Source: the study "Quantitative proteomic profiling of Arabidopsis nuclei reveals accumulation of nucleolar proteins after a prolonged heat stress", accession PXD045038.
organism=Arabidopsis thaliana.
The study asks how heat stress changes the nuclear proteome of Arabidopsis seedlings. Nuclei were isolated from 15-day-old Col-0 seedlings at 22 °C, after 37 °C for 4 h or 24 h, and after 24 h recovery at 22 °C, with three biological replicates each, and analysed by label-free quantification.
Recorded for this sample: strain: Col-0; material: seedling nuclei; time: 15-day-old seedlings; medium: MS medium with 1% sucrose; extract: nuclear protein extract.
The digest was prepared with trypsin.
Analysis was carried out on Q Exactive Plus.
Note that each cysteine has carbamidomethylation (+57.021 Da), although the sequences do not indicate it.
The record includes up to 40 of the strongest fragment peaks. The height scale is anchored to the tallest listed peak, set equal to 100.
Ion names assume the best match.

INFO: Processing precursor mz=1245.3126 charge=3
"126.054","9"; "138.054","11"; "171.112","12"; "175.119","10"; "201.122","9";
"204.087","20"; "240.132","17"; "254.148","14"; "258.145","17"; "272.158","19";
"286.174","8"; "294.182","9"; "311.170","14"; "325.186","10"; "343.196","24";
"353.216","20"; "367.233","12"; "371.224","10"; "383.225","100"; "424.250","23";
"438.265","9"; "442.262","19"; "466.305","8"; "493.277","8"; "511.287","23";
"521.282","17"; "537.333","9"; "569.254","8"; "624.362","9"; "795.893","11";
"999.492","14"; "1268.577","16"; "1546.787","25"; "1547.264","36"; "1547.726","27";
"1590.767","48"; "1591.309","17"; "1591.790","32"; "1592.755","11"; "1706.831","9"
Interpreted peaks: 175.12 -> y1, 521.28 -> y4, 999.49 -> y8, 1268.58 -> y11, 1590.77 -> y14, 795.89 -> y14^2, 1546.79 -> y28^2, 171.11 -> b2, 258.15 -> b3, 371.22 -> b4, 442.26 -> b5, 240.13 -> b3-18, 353.22 -> b4-18, 424.25 -> b5-18, 537.33 -> b6-18, 624.36 -> b7-18, 254.15 -> internal ASI-18, 272.16 -> internal ASI, 311.17 -> internal PNV, 343.20 -> internal ASIA
Assignment: VASIALSPNVSAQIFMGLMVNPPKPGDISYDQFAR (prob. 0.90)
Elemental formula: C168H265N43O49S2
Calculated mass: 3732.9008 Da
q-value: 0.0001
Protein: Glutamate--glyoxylate aminotransferase 1 (GGAT1, Q9LR30)
Location: 320-354
Species: Arabidopsis thaliana
Neutral mass: 3732.916 Da
Stretches of unproven order: V1-A2, L6-S7, P8-N21, P22-K24, P25-D27, I28-D31, Q32-A34